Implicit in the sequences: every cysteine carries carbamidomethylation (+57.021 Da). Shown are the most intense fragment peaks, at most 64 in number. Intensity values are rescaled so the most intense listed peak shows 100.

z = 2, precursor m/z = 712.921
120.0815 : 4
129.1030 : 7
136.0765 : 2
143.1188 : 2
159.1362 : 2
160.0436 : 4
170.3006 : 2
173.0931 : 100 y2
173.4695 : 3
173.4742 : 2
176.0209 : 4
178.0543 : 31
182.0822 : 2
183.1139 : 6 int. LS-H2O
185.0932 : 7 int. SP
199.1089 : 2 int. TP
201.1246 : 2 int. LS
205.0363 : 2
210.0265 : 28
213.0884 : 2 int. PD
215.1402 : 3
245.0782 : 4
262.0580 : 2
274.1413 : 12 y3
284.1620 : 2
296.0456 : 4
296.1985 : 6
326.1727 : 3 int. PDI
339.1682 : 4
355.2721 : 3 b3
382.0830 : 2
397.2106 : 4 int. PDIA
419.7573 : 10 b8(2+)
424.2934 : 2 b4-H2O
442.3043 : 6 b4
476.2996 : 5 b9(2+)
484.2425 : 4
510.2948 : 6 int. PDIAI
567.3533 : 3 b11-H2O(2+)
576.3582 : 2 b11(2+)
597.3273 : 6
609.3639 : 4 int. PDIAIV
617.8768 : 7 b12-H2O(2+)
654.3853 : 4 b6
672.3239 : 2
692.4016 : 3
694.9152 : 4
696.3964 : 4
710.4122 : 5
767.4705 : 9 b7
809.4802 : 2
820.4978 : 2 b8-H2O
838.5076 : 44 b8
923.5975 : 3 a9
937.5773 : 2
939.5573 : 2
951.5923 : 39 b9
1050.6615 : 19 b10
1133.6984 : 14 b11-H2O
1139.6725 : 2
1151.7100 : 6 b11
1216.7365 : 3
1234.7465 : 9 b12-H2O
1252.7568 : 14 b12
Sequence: KLLSPDIAIVTTPG
Estimated confidence: very strong
Modifications: none
Explained intensity: 69%
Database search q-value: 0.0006
From protein: LL-diaminopimelate aminotransferase (dapC, Q1Q3U7)
Residues: 338-351
Taxon: Kuenenia stuttgartiensis

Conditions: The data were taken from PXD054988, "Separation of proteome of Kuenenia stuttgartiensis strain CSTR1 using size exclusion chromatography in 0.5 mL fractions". Taxonomy: Candidatus Kuenenia stuttgartensis. Conditions of this sample: run type: fraction series; strain: CSTR1; material: cell extract; extract: size exclusion fraction F17 (0.5 mL); fraction: F17. Proteolysis was carried out with trypsin. Fragment spectra were generated by HCD and measured on Orbitrap Fusion.